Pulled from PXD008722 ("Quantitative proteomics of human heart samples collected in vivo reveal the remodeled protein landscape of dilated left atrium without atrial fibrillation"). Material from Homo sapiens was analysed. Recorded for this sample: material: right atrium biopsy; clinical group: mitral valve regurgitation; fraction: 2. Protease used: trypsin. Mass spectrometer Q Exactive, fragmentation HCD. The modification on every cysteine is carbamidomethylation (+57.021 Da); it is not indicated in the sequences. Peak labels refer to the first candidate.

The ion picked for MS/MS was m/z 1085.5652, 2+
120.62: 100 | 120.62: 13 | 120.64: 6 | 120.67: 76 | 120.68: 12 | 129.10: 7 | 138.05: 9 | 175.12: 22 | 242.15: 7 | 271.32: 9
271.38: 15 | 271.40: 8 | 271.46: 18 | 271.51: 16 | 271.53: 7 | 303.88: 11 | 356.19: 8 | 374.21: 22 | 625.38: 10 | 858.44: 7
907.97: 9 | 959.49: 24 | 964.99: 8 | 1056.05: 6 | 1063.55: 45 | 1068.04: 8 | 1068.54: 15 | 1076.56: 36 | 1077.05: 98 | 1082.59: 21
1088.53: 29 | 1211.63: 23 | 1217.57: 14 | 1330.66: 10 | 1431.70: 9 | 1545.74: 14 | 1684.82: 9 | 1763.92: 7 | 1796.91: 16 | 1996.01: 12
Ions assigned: 175.12: y1, 242.15: b2, 356.19: b3, 374.21: y3, 625.38: b5, 858.44: y8, 907.97: y16(2+), 959.49: y9, 964.99: y17(2+), 1076.56: prec-18(2+), 1077.05: prec-17(2+), 1082.59: b9, 1088.53: y10, 1211.63: b10, 1217.57: y11, 1330.66: y12, 1431.70: y13, 1545.74: y14, 1684.82: y15-17, 1796.91: b16, 1996.01: b18
Shortlist:
1. LQNIRNTIEETGNLAEQAR - 0.99
Molecular formula: C89H152N30O33
Precursor mass error: +0.9 ppm
Share of listed intensity explained: 51%
Bond coverage: 11 of 18
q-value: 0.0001
Source protein: Laminin subunit gamma-1 (LAMC1, P11047)
Location: 1117-1135
Residues whose order the peaks leave open: L1-Q2, I4-R5, G12-E16, Q17-A18